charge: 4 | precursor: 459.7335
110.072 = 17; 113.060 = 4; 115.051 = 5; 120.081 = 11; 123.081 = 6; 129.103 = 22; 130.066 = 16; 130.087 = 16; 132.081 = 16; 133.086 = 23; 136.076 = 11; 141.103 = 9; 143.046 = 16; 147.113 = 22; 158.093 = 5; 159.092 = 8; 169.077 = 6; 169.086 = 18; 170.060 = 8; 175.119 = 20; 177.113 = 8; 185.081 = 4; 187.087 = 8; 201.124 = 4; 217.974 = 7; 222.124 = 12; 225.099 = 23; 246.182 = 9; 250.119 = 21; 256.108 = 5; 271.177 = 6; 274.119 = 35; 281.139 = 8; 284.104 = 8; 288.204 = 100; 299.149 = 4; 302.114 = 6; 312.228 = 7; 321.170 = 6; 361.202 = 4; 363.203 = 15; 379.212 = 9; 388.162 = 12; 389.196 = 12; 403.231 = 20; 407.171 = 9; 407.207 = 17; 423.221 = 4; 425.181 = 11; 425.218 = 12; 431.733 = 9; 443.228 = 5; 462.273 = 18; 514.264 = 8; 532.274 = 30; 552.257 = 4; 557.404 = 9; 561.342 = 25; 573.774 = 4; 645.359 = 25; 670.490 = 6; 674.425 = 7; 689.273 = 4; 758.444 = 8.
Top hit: DWSHYFK(+114.04)IIEDLR
Match confidence: 0.99
Formula: C85H122N22O24
Calculated monoisotopic mass: 1834.9002 Da
Error: +2.5 ppm
Share of listed intensity explained: 40%
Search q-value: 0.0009
Protein match: Keratin, type I cytoskeletal 18 (KRT18, P05783)
Protein positions: 125-137
Protein's organism: Homo sapiens
Precursor neutral mass: 1834.905 Da
Residues the ladder does not order: D1-W2, S3-Y5, F6-K7
Fragment matches: 110.072 -> immonium H, 120.081 -> immonium F, 136.076 -> immonium Y, 158.093 -> y1-NH3, 159.092 -> immonium W, 175.119 -> y1, 271.177 -> y2-NH3, 274.119 -> a2, 284.104 -> b2-H2O, 288.204 -> y2, 302.114 -> b2, 388.162 -> int SHY, 403.231 -> y3, 514.264 -> y4-H2O, 532.274 -> y4, 645.359 -> y5, 689.273 -> b5, 758.444 -> y6

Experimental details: Derived from Homo sapiens. Sample details: strain: U2OS; material: cells; treatment: MG132 (proteasome inhibitor); dose: 10 µM; time: 4 h; medium: DMEM with 10% fetal bovine serum; extract: diGly (K-ε-GG) antibody enrichment; fraction: pool P1. The digest was prepared with trypsin. Spectra were recorded on Q Exactive using HCD fragmentation.